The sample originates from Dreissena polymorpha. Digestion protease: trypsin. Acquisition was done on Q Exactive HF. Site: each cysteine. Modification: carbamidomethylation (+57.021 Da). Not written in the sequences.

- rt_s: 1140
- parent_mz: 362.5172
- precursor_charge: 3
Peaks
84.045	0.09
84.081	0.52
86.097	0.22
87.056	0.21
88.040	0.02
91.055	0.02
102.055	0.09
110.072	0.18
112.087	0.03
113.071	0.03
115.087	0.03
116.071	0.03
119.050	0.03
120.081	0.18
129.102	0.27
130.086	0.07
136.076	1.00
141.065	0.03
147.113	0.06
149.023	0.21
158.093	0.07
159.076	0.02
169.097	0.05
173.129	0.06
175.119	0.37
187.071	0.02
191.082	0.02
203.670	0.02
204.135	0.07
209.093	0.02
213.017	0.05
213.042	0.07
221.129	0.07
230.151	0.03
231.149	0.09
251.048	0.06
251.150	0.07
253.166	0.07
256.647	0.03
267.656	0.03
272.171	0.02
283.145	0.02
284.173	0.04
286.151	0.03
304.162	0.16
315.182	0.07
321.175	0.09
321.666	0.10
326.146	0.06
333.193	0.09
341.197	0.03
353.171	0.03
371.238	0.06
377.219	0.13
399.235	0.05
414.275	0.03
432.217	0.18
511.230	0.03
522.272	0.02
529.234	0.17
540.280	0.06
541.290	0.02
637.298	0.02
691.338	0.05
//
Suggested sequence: KTFYNAGER (99%)
PTMs: none | Elemental formula: C48H72N14O15 | Calculated monoisotopic mass: 1084.5302 Da | Mass error: -0.4 ppm | Cleavages seen: 6 of 8 | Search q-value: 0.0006 | Neutral mass: 1084.530 Da
Peak assignments: y1 (175.12); y2 (304.16); y4 (432.22); b2 (230.15); b3 (377.22); b4 (540.28); y1-NH3 (158.09); y2-H2O (286.15); y5-NH3 (529.23); b4-H2O (522.27); b5-NH3 (637.30); imm(E-H2O) (84.05); imm(K-NH3) (84.08); imm(N) (87.06); imm(E) (102.06); imm(R-NH3) (112.09); imm(F) (120.08); imm(Y) (136.08)